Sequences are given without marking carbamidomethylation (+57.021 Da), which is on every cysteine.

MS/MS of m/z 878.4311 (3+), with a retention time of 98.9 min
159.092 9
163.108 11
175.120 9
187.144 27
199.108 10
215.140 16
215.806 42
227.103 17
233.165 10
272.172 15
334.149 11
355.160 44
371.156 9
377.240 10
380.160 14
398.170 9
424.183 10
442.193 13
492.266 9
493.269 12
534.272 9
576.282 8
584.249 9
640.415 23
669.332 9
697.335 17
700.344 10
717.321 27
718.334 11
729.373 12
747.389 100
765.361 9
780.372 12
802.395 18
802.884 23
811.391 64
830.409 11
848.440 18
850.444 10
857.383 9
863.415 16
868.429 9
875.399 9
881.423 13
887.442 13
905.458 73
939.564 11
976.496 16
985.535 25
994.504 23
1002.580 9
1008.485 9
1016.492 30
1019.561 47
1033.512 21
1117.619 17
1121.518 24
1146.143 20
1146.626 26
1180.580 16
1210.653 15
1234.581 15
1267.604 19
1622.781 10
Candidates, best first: unidentified
Measured neutral mass: 2632.271 Da

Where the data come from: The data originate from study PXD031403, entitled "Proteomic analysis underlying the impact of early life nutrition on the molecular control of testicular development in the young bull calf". Taxon: Bos taurus. Experimental condition: material: testes parenchyma. The digesting enzyme was trypsin. Instrument: Q Exactive; fragmentation: HCD.